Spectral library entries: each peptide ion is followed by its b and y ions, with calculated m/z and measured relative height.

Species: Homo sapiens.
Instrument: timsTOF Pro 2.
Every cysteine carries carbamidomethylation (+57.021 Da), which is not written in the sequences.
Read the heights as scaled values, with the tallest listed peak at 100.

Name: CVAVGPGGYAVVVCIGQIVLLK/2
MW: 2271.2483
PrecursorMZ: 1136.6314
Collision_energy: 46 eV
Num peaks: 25
260.106 26 b2
331.143 74 b3
373.281 60 y3
430.212 65 b4
472.349 31 y4
487.233 49 b5
585.433 30 y5
641.308 56 b7
698.329 100 b8
713.492 13 y6
770.513 54 y7
861.392 35 b9
883.598 5 y8
932.429 31 b10
1031.498 39 b11
1043.628 47 y9
1130.566 28 b12
1142.697 57 y10
1229.635 22 b13
1241.765 40 y11
1340.833 37 y12
1411.870 33 y13
1502.749 37 b15
1559.771 40 b16
1574.934 6 y14

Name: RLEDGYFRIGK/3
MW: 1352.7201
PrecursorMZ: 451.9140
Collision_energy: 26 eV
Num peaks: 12
270.192 84 b2
317.218 97 y3
399.235 68 b3
473.319 62 y4
514.262 79 b4
519.262 81 b8++
571.283 49 b5
604.315 91 b10++
620.388 100 y5
734.347 61 b6
783.451 35 y6
881.415 30 b7

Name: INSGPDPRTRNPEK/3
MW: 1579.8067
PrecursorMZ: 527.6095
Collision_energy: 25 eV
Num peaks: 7
372.188 50 b4
499.281 100 y8++
584.267 45 b6
633.831 88 y11++
677.347 91 y12++
734.369 79 y13++
1467.730 6 y13

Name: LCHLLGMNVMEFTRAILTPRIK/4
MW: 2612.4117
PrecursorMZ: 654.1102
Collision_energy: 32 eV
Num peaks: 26
274.122 16 b2
307.703 36 y5++
411.181 29 b3
470.231 31 b8++
513.351 27 y4
519.765 18 b9++
524.265 11 b4
584.880 16 y10++
614.398 18 y5
637.349 13 b5
658.414 40 y11++
694.370 16 b6
722.935 33 y12++
727.482 20 y6
788.456 100 y13++
825.411 35 b7
837.990 22 y14++
840.567 8 y7
887.433 18 b15++
895.011 34 y15++
911.604 6 y8
939.454 38 b8
943.976 27 b16++
960.531 11 y16++
1000.518 15 b17++
1038.522 9 b9